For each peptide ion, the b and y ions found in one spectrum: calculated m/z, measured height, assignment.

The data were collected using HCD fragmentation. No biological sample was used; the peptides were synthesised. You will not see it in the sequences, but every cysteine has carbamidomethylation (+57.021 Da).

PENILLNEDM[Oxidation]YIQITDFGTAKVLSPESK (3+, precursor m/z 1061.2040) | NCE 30
#1 147.113, 103 <y1>
#2 227.103, 325 <b2>
#3 234.145, 313 <y2>
#4 341.146, 1000 <b3>
#5 454.230, 596 <b4>
#6 460.240, 499 <y4>
#7 547.272, 328 <y5>
#8 567.314, 371 <b5>
#9 632.351, 96 <y12^2>
#10 660.356, 184 <y6>
#11 680.398, 190 <b6>
#12 740.388, 60 <y14^2>
#13 759.425, 206 <y7>
#14 794.441, 57 <b7>
#15 860.959, 50 <y16^2>
#16 887.520, 137 <y8>
#17 958.557, 77 <y9>
#18 1038.510, 69 <b9>
#19 1059.604, 55 <y10>
#20 1116.626, 213 <y11>
#21 1185.546, 107 <b10>
#22 1194.586, 39 <y21^2>
#23 1251.607, 132 <y22^2>
#24 1263.694, 207 <y12>
#25 1308.149, 64 <y23^2>
#26 1348.609, 69 <b11>
#27 1364.691, 78 <y24^2>
#28 1378.721, 144 <y13>
#29 1461.693, 74 <b12>
#30 1479.769, 350 <y14>
#31 1592.853, 156 <y15>
#32 1720.912, 101 <y16>

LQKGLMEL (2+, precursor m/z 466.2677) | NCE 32
#1 132.102, 1000 <y1>
#2 242.150, 325 <b2>
#3 392.185, 49 <y3>
#4 427.266, 103 <b4>
#5 540.350, 206 <b5>
#6 671.391, 304 <b6>
#7 690.385, 610 <y6>
#8 800.433, 337 <b7>

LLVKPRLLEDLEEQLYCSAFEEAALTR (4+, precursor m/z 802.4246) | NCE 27
#1 175.119, 117 <y1>
#2 227.175, 149 <b2>
#3 276.167, 339 <y2>
#4 326.244, 70 <b3>
#5 389.251, 308 <y3>
#6 395.209, 14 <y7^2>
#7 460.288, 406 <y4>
#8 468.743, 149 <y8^2>
#9 473.957, 21 <b12^3>
#10 504.261, 16 <y9^2>
#11 516.971, 61 <b13^3>
#12 531.325, 417 <y5>
#13 547.777, 18 <y10^2>
#14 559.658, 123 <b14^3>
#15 589.369, 21 <b10^2>
#16 597.352, 164 <b15^3>
#17 627.793, 114 <y11^2>
#18 645.911, 44 <b11^2>
#19 651.707, 163 <b16^3>
#20 660.367, 521 <y6>
#21 705.050, 41 <b17^3>
#22 709.324, 67 <y12^2>
#23 710.432, 173 <b12^2>
#24 774.953, 206 <b13^2>
#25 789.410, 651 <y7>
#26 806.763, 16 <b20^3>
#27 838.983, 908 <b14^2>
#28 892.791, 22 <b22^3>
#29 895.525, 1000 <b15^2>
#30 936.479, 691 <y8>
#31 977.056, 342 <b16^2>
#32 1007.516, 176 <y9>
#33 1057.072, 82 <b17^2>
#34 1094.548, 280 <y10>
#35 1100.588, 49 <b18^2>
#36 1136.106, 190 <b19^2>
#37 1209.641, 50 <b20^2>
#38 1254.578, 237 <y11>
#39 1274.162, 25 <b21^2>
#40 1409.720, 15 <b24^2>
#41 1417.642, 62 <y12>

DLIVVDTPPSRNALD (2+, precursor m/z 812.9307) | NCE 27
#1 134.045, 4 <y1>
#2 229.118, 453 <b2>
#3 247.129, 68 <y2>
#4 318.166, 6 <y3>
#5 342.202, 1000 <b3>
#6 432.209, 6 <y4>
#7 435.227, 61 <y8^2>
#8 441.271, 659 <b4>
#9 485.751, 9 <y9^2>
#10 540.339, 175 <b5>
#11 588.310, 28 <y5>
#12 592.799, 6 <y11^2>
#13 642.333, 18 <y12^2>
#14 654.351, 26 <b12^2>
#15 655.366, 45 <b6>
#16 675.342, 15 <y6>
#17 689.870, 147 <b13^2>
#18 698.875, 7 <y13^2>
#19 746.412, 11 <b14^2>
#20 756.414, 164 <b7>
#21 772.395, 89 <y7>
#22 853.467, 11 <b8>
#23 869.448, 904 <y8>
#24 970.495, 333 <y9>
#25 1037.551, 36 <b10>
#26 1085.522, 519 <y10>
#27 1184.591, 462 <y11>
#28 1193.652, 24 <b11>
#29 1283.659, 234 <y12>
#30 1307.695, 9 <b12>
#31 1378.733, 79 <b13>
#32 1396.743, 12 <y13>

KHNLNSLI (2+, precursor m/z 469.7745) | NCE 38
#1 132.102, 1000 <y1>
#2 245.186, 267 <y2>
#3 247.148, 48 <b4^2>
#4 266.161, 427 <b2>
#5 304.169, 92 <b5^2>
#6 347.685, 308 <b6^2>
#7 380.204, 242 <b3>
#8 493.288, 288 <b4>
#9 607.331, 190 <b5>
#10 694.363, 640 <b6>
#11 807.447, 102 <b7>

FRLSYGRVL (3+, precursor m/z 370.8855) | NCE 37
#1 132.102, 42 <y1>
#2 152.592, 7 <b2^2>
#3 231.170, 83 <y2>
#4 252.650, 8 <b4^2>
#5 304.177, 542 <b2>
#6 304.182, 542 <y5^2>
#7 387.271, 51 <y3>
#8 417.261, 84 <b3>
#9 440.743, 31 <b7^2>
#10 444.293, 1000 <y4>
#11 482.290, 34 <y8^2>
#12 504.293, 213 <b4>
#13 607.356, 231 <y5>
#14 694.388, 59 <y6>
#15 724.378, 17 <b6>

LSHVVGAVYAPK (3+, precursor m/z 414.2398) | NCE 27
#1 147.113, 144 <y1>
#2 201.123, 36 <b2>
#3 239.637, 196 <y4^2>
#4 244.166, 863 <y2>
#5 268.663, 12 <b5^2>
#6 289.171, 127 <y5^2>
#7 315.203, 324 <y3>
#8 332.692, 36 <b7^2>
#9 338.182, 192 <b3>
#10 437.251, 180 <b4>
#11 478.266, 1000 <y4>
#12 520.798, 38 <y10^2>
#13 536.319, 90 <b5>
#14 564.314, 152 <y11^2>
#15 577.334, 240 <y5>
#16 593.341, 132 <b6>
#17 648.372, 38 <y6>
#18 664.378, 732 <b7>
#19 705.393, 183 <y7>
#20 763.446, 121 <b8>
#21 804.461, 38 <y8>
#22 903.530, 40 <y9>